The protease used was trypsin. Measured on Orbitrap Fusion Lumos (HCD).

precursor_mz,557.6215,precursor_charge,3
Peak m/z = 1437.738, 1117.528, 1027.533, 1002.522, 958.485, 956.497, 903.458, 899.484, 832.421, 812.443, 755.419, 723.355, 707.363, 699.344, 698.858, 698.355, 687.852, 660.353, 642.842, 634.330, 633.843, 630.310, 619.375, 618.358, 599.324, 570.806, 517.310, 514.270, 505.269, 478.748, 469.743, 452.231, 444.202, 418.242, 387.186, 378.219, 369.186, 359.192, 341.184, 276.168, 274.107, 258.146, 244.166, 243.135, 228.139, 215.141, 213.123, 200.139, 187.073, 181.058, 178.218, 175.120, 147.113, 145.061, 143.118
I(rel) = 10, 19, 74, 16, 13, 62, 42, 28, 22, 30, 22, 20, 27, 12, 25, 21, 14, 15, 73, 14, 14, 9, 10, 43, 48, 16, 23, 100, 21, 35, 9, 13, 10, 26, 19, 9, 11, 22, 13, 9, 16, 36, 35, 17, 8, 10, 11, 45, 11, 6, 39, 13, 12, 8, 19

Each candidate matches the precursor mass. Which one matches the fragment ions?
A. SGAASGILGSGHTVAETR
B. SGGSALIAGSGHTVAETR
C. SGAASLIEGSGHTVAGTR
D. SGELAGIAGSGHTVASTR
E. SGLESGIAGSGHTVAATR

Best fit: E

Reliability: 99%
Fragment matches: 175.120 y_1, 276.168 y_2, 418.242 y_4, 517.310 y_5, 618.358 y_6, 755.419 y_7, 812.443 y_8, 899.484 y_9, 956.497 y_10, 478.748 y_10²⁺, 1027.533 y_11, 514.270 y_11²⁺, 570.806 y_12²⁺, 599.324 y_13²⁺, 642.842 y_14²⁺, 707.363 y_15²⁺, 145.061 b_2, 258.146 b_3, 387.186 b_4, 698.355 b_16²⁺, 469.743 y_10-H2O²⁺, 505.269 y_11-H2O²⁺, 633.843 y_14-H2O²⁺, 634.330 y_14-NH3²⁺, 698.858 y_15-NH3²⁺, 359.192 a_4, 215.141 internal LE-CO, 243.135 internal LE, 274.107 internal ESG